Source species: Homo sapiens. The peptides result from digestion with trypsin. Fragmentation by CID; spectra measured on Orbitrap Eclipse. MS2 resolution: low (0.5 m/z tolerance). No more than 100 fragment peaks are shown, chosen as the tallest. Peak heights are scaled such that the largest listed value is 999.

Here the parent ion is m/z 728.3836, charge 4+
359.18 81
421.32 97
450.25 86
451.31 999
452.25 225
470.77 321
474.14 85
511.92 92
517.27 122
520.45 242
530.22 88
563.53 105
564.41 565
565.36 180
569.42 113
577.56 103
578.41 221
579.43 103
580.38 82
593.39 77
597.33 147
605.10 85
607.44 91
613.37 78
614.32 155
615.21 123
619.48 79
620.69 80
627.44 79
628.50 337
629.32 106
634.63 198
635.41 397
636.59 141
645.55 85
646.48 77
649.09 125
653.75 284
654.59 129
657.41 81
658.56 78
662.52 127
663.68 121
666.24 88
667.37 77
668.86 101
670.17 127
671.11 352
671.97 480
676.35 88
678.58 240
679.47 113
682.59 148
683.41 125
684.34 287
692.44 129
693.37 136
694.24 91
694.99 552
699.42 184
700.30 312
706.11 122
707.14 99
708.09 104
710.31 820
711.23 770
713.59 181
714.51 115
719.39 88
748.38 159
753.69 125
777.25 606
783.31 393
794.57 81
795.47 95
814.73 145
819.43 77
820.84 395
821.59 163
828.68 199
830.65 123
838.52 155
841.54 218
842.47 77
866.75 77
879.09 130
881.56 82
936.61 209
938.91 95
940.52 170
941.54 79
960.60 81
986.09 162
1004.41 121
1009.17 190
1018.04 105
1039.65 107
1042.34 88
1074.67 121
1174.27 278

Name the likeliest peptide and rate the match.
(tmtpro)-IFLYVVDTC(cam)MEDEDLQALK(tmtpro)
Posterior probability: 99%

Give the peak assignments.
451.31 y1
452.25 y1 13C
564.41 y2
628.50 b8^2+
635.41 y3
636.59 y3 13C
748.38 y10^2+
819.43 y11-18^2+
828.68 y11^2+
838.52 b11^2+
841.54 b4
842.47 b4 13C
879.09 y12^2+
936.61 y13^2+
940.52 b5
941.54 b5 13C
960.60 b13^2+
986.09 y14^2+
1018.04 b14^2+
1039.65 b6
1074.67 b15^2+

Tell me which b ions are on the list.
b4, b5, b6, b8, b11, b13, b14 and b15.

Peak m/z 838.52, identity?
Peak at m/z 838.52, assigned b11^2+: the first 11 residues (IFLYVVDTCME), charge 2+.